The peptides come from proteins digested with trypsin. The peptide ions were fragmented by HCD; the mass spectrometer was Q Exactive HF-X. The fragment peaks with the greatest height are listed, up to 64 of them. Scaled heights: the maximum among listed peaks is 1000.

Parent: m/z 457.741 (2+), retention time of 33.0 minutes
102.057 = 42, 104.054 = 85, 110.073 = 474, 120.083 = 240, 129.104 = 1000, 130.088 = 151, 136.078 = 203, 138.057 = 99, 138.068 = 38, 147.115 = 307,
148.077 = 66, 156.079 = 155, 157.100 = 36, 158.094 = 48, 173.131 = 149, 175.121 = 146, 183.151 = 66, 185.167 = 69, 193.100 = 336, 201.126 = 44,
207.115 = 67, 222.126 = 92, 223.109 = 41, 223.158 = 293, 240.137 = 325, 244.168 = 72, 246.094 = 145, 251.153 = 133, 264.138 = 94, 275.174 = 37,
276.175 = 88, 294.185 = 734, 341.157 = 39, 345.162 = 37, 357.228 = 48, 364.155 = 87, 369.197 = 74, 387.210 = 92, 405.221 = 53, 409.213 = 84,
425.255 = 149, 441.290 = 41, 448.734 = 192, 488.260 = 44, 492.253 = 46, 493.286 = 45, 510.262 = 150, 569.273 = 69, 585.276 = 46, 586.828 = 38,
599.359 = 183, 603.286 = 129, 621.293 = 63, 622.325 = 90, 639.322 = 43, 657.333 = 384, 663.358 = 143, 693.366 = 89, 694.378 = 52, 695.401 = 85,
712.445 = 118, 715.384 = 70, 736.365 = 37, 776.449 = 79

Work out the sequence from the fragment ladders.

From precursor m/z 457.741 and charge 2+, the neutral mass comes to 913.467 Da.

y ladder from the C-terminus, baseline water + proton = 19.018:
y1 147.115: +128.097 = K
y2 294.185: +147.070 = F
y3 409.213: +115.028 = D
y4 510.262: +101.049 = T
y5 657.333: +147.071 = F
Mass difference, last y ion to MH+: 257.14 = tentatively E + K, or R + T, order unknown

b ladder from the N-terminus, baseline proton = 1.007:
b ion 405.221: +404.214 = a gap of unknown composition
b ion 621.293: +216.072 = tentatively D + T, or E + S, order unknown
Last b ion to MH+ minus water: 275.17 = tentatively F + K, order unknown

Result: <gap 257.14>FTDFK, incomplete where a mass is shown.

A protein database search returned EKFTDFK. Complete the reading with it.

The gap of 257.14 is EK, calculated 257.138.
Total: 913.455 Da calculated, 913.467 Da from the precursor.

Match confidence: firm
Ion assignments: y1 at 147.12 | y2 at 294.19 | y3 at 409.21 | y4 at 510.26 | y5 at 657.33 | b3 at 405.22 | b5 at 621.29 | y1-H2O at 129.10 | y1-NH3 at 130.09 | y2-H2O at 276.18 | y4-H2O at 492.25 | y5-H2O at 639.32 | b2-H2O at 240.14 | b3-H2O at 387.21 | b4-H2O at 488.26 | b5-H2O at 603.29 | a1 at 102.06 | precursor-H2O 2+ at 448.73 | int FTD at 364.16 | immonium F at 120.08